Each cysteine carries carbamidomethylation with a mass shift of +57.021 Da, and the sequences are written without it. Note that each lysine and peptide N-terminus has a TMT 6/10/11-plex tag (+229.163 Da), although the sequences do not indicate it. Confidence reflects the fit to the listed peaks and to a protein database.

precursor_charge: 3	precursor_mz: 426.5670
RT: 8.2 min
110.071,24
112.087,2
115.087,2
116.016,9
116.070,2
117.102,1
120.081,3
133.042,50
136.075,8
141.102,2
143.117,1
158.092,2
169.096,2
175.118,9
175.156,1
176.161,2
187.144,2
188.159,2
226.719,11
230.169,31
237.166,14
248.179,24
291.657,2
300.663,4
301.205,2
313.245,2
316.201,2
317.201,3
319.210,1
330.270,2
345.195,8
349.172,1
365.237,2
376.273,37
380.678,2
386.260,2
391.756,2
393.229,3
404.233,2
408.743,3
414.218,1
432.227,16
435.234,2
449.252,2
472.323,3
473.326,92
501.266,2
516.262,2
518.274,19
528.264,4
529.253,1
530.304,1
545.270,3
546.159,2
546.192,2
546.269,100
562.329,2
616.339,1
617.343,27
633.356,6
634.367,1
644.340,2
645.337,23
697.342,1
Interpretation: DSNVCPK - 0.99
Elemental formula: C48[13C]8H94N12[15N]2O17S; Precursor error: -4.6 ppm; Backbone bonds with an ion: 6 of 6; Residues the ladder does not order: none
Assignments: y_1 = 376.27, y_2 = 473.33, y_2²⁺ = 237.17, y_3 = 633.36, b_1 = 345.20, b_2 = 432.23, b_3 = 546.27, b_4 = 645.34, b_2-H2O = 414.22, b_3-H2O = 528.26, a_1 = 317.20, a_2 = 404.23, a_3 = 518.27, a_4 = 617.34, immonium C(cam) = 133.04, tag ion = 230.17, y_3+i = 634.37

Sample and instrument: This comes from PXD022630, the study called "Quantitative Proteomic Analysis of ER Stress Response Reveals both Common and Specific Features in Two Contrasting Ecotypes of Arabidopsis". Source organism: Arabidopsis thaliana. The peptides result from digestion with trypsin. The spectra come from Q Exactive, and fragmentation was by HCD.